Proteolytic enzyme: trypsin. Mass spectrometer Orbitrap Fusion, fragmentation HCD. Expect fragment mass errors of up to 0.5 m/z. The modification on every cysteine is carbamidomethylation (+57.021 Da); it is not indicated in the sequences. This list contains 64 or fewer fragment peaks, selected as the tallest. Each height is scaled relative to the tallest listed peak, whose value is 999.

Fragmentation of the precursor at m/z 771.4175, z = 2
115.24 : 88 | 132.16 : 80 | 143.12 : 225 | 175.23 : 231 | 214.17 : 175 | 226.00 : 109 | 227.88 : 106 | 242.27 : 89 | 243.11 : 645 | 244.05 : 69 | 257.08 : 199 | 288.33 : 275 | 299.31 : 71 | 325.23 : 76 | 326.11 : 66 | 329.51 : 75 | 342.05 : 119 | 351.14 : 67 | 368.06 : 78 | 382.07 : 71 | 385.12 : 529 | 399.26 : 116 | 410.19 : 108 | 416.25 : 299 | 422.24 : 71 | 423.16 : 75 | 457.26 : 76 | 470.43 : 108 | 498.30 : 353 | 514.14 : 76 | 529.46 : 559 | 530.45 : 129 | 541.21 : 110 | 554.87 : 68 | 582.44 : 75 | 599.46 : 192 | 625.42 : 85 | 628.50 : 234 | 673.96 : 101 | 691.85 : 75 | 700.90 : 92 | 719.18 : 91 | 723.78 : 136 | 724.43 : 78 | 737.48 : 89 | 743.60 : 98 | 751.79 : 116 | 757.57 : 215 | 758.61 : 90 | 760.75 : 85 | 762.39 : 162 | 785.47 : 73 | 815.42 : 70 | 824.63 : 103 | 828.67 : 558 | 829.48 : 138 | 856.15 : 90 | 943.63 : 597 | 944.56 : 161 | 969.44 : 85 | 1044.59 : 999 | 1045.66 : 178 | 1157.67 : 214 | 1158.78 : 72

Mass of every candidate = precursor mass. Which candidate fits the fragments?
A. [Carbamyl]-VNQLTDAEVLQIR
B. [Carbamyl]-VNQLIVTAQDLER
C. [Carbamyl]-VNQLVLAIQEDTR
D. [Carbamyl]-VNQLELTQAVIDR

Option A. b and y ions that find a matching peak: 16 for A, 8 for B, 8 for C and 10 for D.

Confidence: very likely, 90%
Explained peaks: a1 = 115.24 | b1 = 143.12 | y1 = 175.23 | b2 = 257.08 | y2 = 288.33 | b3 = 385.12 | y3-NH3 = 399.26 | y3 = 416.25 | a4 = 470.43 | b4 = 498.30 | y4 = 529.46 | y4 isotope = 530.45 | b5-NH3 = 582.44 | b5 = 599.46 | y5 = 628.50 | y6 = 757.57 | y6 isotope = 758.61 | parent-H2O++ = 762.39 | b7 = 785.47 | y7 = 828.67 | y7 isotope = 829.48 | y8 = 943.63 | y8 isotope = 944.56 | y9 = 1044.59 | y9 isotope = 1045.66 | y10 = 1157.67 | y10 isotope = 1158.78